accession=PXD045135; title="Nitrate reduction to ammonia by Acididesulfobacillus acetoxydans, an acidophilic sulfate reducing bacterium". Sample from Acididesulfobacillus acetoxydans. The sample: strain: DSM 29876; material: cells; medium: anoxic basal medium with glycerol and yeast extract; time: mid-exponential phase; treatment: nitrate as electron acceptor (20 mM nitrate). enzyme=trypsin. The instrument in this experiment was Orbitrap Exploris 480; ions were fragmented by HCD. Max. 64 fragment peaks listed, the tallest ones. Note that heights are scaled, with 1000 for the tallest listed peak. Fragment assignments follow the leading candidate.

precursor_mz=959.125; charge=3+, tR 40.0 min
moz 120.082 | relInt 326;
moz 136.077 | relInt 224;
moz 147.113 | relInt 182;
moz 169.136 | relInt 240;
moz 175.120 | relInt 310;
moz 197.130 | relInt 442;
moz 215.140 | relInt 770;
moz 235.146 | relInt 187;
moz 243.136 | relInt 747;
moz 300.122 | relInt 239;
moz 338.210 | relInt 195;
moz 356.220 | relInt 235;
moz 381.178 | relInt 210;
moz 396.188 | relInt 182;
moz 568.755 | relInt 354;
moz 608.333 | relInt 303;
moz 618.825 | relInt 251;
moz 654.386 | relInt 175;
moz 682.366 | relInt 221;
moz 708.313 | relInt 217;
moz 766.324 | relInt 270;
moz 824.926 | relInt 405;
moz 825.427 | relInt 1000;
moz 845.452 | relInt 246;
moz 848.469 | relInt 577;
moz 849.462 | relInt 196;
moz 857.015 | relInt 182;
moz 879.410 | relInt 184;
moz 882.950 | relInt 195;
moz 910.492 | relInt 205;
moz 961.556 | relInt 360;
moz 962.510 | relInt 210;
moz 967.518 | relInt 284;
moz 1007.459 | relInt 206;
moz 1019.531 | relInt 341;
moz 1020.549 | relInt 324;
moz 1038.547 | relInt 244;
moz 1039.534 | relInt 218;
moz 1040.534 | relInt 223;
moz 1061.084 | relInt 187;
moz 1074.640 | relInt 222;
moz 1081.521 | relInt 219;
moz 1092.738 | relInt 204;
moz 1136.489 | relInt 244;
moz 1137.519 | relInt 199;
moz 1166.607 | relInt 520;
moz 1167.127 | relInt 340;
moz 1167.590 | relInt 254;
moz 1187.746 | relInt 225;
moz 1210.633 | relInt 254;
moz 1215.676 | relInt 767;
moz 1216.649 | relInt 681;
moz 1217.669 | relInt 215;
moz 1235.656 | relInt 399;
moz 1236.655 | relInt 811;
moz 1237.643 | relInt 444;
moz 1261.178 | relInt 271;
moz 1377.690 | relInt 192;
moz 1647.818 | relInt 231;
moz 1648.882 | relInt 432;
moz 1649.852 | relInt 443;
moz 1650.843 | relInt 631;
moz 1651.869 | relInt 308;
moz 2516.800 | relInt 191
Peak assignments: imm(F) 120.082 | y1 175.120 | b10 2+ 568.755 | y12 2+ 608.333 | b7 766.324 | b8 879.410 | y9 962.510 | b9 1007.459 | y10 1019.531 | b10 1136.489 | y12 1215.676
Peptide matches:
1) HADNNVDIQEFMVM(+15.99)PVGAANFAEALR: 55%
2) HADNNVDIQEFM(+15.99)VMPVGAANFAEALR: 35%
Positional isomers that this scan does not fully resolve.
Protein's organism: Acididesulfobacillus acetoxydans